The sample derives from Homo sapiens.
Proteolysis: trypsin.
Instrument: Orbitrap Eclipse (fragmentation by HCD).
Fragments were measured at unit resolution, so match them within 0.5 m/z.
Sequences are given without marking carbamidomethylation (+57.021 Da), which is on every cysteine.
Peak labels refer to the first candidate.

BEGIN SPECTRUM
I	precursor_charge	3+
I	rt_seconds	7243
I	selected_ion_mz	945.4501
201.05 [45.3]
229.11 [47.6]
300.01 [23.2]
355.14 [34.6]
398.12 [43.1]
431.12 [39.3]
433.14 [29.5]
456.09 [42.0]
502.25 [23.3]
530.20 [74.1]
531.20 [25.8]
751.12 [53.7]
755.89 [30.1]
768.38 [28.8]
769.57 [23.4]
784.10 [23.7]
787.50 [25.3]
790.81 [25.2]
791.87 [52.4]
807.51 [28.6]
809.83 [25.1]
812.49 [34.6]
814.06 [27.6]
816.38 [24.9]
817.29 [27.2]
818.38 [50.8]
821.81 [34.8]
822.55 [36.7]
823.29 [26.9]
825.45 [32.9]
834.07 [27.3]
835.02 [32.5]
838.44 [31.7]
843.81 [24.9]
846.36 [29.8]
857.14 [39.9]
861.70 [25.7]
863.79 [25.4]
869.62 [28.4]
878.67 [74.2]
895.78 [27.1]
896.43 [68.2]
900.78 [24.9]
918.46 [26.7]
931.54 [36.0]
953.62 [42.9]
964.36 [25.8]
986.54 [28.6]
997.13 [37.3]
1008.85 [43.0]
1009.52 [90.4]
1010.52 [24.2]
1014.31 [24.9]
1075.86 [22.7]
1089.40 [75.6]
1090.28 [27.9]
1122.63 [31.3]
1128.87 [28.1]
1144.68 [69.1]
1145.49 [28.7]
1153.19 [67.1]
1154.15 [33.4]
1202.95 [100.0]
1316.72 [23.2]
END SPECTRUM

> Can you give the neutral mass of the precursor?
2833.328 Da, found by subtracting 1.00728 from the m/z and multiplying the difference by 3.

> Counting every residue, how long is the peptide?
The peptide has 26 residues.

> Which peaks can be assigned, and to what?
m/z 398.12: y_3
m/z 768.38: y_7
m/z 825.45: y_8
m/z 896.43: y_9
m/z 1009.52: y_10
m/z 1122.63: y_11
m/z 895.78: y_17²⁺
m/z 1008.85: y_19²⁺
m/z 1153.19: y_21²⁺
m/z 1202.95: y_22²⁺
m/z 1316.72: y_24²⁺
m/z 300.01: b_3
m/z 431.12: b_4
m/z 530.20: b_5
m/z 818.38: b_7
m/z 857.14: b_15²⁺
m/z 502.25: a_5
m/z 531.20: b_5 iso1
m/z 1010.52: y_10 iso1

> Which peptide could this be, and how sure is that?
{"SDPMVQCIIEESGEHIIAGAGELHLE": "almost certain"}

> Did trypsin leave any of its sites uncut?
None present.

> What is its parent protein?
Elongation factor 2 (EEF2, P13639), residues 530 to 555.

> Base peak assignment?
The signal at m/z 1202.95 corresponds to y_22²⁺, namely the last 22 residues (VQCIIEESGEHIIAGAGELHLE), charge 2+.

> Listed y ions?
y3, y7, y8, y9, y10, y11, y17, y19, y21, y22 and y24.